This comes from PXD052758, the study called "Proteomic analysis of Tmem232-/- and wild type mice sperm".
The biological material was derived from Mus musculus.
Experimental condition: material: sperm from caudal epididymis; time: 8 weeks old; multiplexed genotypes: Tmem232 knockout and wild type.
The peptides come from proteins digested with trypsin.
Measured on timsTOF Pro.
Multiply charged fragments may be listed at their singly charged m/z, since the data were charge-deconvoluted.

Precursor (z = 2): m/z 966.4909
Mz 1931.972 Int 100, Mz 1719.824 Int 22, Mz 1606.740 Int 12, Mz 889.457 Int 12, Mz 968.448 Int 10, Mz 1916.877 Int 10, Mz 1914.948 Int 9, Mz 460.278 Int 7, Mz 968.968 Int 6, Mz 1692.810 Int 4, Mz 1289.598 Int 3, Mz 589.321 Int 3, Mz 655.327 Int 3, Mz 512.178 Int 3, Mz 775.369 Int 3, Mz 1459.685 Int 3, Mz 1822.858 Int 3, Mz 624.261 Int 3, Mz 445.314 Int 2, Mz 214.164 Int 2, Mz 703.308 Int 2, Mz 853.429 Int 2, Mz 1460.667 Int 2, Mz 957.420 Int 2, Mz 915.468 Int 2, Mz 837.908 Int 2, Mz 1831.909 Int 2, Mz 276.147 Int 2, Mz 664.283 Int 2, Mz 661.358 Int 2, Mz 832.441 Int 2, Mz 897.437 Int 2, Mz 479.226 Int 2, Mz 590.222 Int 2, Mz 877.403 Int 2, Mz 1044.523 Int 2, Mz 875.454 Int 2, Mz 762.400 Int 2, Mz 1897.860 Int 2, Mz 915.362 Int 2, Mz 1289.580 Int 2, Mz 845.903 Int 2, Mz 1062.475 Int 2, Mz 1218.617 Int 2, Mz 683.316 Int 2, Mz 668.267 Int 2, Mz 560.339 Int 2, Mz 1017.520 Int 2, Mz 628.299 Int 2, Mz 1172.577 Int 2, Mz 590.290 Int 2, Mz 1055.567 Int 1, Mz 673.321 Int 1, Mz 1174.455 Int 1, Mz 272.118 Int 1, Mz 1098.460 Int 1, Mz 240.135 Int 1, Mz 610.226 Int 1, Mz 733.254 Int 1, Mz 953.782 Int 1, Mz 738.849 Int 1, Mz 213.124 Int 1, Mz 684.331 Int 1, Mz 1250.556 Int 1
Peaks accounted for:
- 460.278: y_4
- 589.321: y_5 +E
- 832.441: y_8 +ATA
- 889.457: y_9 +G
- 1017.520: y_10 +Q
- 1218.617: y_12 +NS
- 1459.685: y_15 +SD(-18.01)G
- 1606.740: y_16 +F
- 1719.824: y_17 +L
- 560.339: b_5
- 915.468: b_9
- 897.437: b_9-H2O
- 1931.972: parent
Candidate peptides:
  VLLFSD(-18.01)GNSQGATAEAIEK, medium
  VLLFS(-18.01)DGNSQGATAEAIEK, very low
  VLLFSDGNS(-18.01)QGATAEAIEK, very low
Taxon: Mus musculus
Measured neutral mass: 1930.967 Da